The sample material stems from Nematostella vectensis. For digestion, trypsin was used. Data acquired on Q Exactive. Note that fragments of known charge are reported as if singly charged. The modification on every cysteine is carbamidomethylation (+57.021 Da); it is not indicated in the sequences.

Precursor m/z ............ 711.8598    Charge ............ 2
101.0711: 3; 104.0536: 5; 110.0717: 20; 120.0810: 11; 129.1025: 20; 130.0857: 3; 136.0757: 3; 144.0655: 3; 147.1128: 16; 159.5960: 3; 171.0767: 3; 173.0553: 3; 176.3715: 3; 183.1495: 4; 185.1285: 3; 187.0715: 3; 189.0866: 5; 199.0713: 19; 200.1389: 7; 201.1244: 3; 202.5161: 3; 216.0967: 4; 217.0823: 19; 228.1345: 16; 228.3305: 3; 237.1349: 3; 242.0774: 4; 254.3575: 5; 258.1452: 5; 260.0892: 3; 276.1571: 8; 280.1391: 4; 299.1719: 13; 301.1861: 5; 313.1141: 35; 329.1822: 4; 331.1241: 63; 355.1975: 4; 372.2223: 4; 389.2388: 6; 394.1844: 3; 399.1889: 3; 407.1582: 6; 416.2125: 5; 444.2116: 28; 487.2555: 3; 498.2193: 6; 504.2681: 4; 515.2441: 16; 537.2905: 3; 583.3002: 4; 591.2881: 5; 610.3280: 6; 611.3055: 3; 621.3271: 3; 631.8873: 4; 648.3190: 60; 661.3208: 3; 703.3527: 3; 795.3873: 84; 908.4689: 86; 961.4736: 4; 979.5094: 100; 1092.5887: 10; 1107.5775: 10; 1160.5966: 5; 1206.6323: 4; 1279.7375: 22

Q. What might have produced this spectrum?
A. DTNLALFGSDIEK
Confidence: 0.99
Competing matches: none found

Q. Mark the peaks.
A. imm F = 120.0810, y(1)-H2O = 129.1025, y(1)-NH3 = 130.0857, y(1) = 147.1128, int(LA) = 185.1285, a(2) = 189.0866, b(2)-H2O = 199.0713, int(NL-CO) = 200.1389, int(TN) = 216.0967, b(2) = 217.0823, int(NL) = 228.1345, int(GSD-H2O) = 242.0774, y(2)-H2O = 258.1452, int(GSD) = 260.0892, y(2) = 276.1571, int(NLA) = 299.1719, b(3)-H2O = 313.1141, int(TNL) = 329.1822, b(3) = 331.1241, y(3) = 389.2388, int(FGSD) = 407.1582, a(4) = 416.2125, b(4) = 444.2116, b(5)-NH3 = 498.2193, y(4) = 504.2681, b(5) = 515.2441, y(5) = 591.2881, b(6)-H2O = 610.3280, b(6)-NH3 = 611.3055, y(6) = 648.3190, prec-NH3(2+) = 703.3527, y(7) = 795.3873, y(8) = 908.4689, y(9) = 979.5094, y(10) = 1092.5887, y(11) = 1206.6323

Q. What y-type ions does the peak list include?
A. y1, y2, y3, y4, y5, y6, y7, y8, y9, y10 and y11.

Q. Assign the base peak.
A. The peak at m/z 979.5094 comes from y(9), that is, the last 9 residues (ALFGSDIEK), charge 1+.

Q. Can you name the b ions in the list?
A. b2, b3, b4 and b5.